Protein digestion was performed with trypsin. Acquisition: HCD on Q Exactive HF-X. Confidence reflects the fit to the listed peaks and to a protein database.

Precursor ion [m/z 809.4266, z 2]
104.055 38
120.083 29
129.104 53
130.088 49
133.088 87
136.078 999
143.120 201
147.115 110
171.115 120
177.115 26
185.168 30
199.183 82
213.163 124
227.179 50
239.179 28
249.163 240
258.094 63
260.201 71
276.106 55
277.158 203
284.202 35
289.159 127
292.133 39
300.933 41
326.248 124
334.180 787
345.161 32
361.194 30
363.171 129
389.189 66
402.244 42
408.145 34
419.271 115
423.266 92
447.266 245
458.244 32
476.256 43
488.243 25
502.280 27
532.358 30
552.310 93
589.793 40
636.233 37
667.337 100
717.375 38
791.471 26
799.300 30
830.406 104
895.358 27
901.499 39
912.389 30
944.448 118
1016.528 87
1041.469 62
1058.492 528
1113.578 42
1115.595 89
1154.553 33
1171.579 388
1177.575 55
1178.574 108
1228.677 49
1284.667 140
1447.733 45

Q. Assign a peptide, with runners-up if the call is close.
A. GIYLINNYDEYLK
Certainty: 0.99

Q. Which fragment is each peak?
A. 147.12 y1, 260.20 y2, 423.27 y3, 552.31 y4, 667.34 y5, 830.41 y6, 944.45 y7, 1058.49 y8, 1171.58 y9, 1284.67 y10, 1447.73 y11, 171.12 b2, 334.18 b3, 447.27 b4, 129.10 y1-H2O, 130.09 y1-NH3, 1041.47 y8-NH3, 1154.55 y9-NH3, 1177.58 b10-H2O, 143.12 a2, 419.27 a4, 199.18 internal LI-CO, 227.18 internal LI, 249.16 internal IY-CO, 277.16 internal IY, 408.15 internal YDE, 136.08 imm(Y)

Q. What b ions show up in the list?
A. b2, b3 and b4.

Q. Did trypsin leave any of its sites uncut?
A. It has none.

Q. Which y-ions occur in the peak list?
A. y1, y2, y3, y4, y5, y6, y7, y8, y9, y10 and y11.

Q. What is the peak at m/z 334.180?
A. The peak at m/z 334.180 belongs to b3, i.e. the first 3 residues (GIY), charge 1+.